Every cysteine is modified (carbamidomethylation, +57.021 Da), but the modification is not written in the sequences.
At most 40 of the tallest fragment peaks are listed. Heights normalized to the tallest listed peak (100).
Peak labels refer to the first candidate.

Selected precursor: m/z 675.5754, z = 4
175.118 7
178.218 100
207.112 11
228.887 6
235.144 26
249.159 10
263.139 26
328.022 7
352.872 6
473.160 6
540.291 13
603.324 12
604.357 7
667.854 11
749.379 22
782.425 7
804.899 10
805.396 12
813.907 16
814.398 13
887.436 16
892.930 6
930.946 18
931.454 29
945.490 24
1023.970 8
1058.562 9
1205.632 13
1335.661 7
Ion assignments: {"a2": 235.144, "b2": 263.139, "y4": 540.291, "y8^2+": 603.324, "y9^2+": 667.854, "y10^2+": 749.379, "y5": 782.425, "y11-H2O^2+": 804.899, "y11-NH3^2+": 805.396, "y11^2+": 813.907, "y12^2+": 887.436, "y13^2+": 930.946, "y13^2+ isotope": 931.454, "y6": 945.490, "y15^2+": 1023.970, "y7": 1058.562, "y8": 1205.632}
What it could be:
#1 YVIYNGESFEYEFIYK[GG]HQQK [secure, 99%]
PTMs: a diglycine remnant of ubiquitin on K16 | Elemental formula: C127H175N29O37 | Precursor mass error: +0.8 ppm | Explained intensity: 60% | Bond coverage: 12 of 19 | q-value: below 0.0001 | Protein: E3 ubiquitin-protein ligase RNF213 (RNF213, Q63HN8) | Organism: Homo sapiens | Neutral mass: 2698.272 Da | Order not shown by the fragments: Y1-V2, I3-N5, G6-E7, H17-K20

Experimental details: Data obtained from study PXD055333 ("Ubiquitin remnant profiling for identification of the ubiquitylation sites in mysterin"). The sample under study is from Homo sapiens. Conditions of this sample: strain: HEK293T; material: cells; genotype: mysterin ATPase mutant (K2426A/K2775A) overexpression; extract: K-ε-GG ubiquitin remnant peptide enrichment. Protease for the digest: trypsin. Which instrument and fragmentation? Orbitrap Fusion Lumos and HCD.